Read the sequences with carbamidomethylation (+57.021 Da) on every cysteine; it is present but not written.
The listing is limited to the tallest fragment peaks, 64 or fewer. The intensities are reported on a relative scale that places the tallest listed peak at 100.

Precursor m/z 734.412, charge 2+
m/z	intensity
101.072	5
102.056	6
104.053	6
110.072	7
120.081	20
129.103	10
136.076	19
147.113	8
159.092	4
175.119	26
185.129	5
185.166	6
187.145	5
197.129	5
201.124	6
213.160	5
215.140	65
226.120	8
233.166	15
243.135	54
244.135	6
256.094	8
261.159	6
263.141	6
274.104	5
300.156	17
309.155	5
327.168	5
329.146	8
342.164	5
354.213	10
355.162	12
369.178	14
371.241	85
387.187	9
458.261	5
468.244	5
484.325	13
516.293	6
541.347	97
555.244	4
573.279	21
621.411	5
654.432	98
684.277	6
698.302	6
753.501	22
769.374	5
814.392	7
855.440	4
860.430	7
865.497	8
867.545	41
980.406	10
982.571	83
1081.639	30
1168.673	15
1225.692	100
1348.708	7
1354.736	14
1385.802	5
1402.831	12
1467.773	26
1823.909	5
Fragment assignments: y1 (175.119), y3 (371.241), y4 (484.325), y5 (541.347), y6 (654.432), y7 (753.501), y8 (867.545), y9 (982.571), y10 (1081.639), y11 (1168.673), y12 (1225.692), y13 (1354.736), b2 (243.135), b3 (300.156), b4 (387.187), b8 (814.392), y3-NH3 (354.213), b4-H2O (369.178), b5-H2O (468.244), b7-NH3 (698.302), a2 (215.140), internal VI-CO (185.166), internal PV (197.129), internal VI (213.160), internal EGS-H2O (256.094), internal EGS (274.104), internal VDN (329.146), Imm-E (102.056)
Match: IEGSVDNVIGLPVR
Conf.: 99%
Other possibilities: none found
PTMs: none | Calculated mass: 1466.8093 Da | Cleavages seen: 12 of 13 | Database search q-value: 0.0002 | From protein: Maf-like protein (SMACR_02861, A0A8S8ZX43) | Location: 243-256 | Measured neutral mass: 1466.809 Da | Residues whose order the peaks leave open: P12-V13

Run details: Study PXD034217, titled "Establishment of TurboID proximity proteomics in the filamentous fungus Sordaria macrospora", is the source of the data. The sample derives from Sordaria macrospora. Conditions of this sample: material: mycelium; medium: Sordaria Westergaard's medium with 50 nM biotin and 40 mg/L arginine; time: 4 days growth; treatment: biotin boost 10 µM, 30 min; extract: biotin affinity purification (Strep-Tactin). Peptides were produced with trypsin as the protease. The spectra were recorded on Q Exactive HF. Note that fragments of known charge are reported as if singly charged.